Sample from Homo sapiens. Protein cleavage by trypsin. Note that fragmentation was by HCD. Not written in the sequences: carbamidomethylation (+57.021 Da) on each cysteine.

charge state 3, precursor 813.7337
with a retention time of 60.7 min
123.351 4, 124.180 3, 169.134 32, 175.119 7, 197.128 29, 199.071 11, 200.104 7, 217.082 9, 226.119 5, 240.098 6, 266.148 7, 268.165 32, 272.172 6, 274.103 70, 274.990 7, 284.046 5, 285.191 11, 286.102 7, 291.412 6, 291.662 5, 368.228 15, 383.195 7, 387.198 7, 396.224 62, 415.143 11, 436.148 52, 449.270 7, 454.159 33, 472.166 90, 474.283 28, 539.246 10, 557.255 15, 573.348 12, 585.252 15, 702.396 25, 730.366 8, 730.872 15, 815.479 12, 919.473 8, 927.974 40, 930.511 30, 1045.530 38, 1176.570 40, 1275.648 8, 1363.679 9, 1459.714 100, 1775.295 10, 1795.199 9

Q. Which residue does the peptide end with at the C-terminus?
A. Arginine, symbol R.

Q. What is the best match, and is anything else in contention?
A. [-17.0265]-QSSEGIPVAQPSVMDDIEVWLR, high, 99%

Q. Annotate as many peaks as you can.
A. y1 +R 175.119; y3 +WL 474.283; y4 +V 573.348; y5 +E 702.396; y6 +I 815.479; y7 +D 930.511; y8 +D 1045.530; y9 +M 1176.570; y10 +V 1275.648; y12 +PS 1459.714; y12²⁺ 730.366; y16²⁺ 927.974; b2 +[-17.0265]-QS 199.071; b3 +S 286.102; b4 +E 415.143; b5 +G 472.166; b6 +I 585.252; y16-NH3²⁺ 919.473; b5-H2O 454.159; a6 557.255; int PV-CO 169.134; int PV 197.128; int AQ 200.104; int SE 217.082; int QP 226.119; int GIP 268.165; int SEG 274.103; int PVAQ 396.224

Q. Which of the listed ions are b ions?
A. b2, b3, b4, b5 and b6.

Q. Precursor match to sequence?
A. The calculated m/z equals 813.7335; accordingly, the error equals +0.2 ppm.

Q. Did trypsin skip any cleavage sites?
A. There are none.

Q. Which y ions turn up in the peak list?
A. y1, y3, y4, y5, y6, y7, y8, y9, y10, y12 and y16.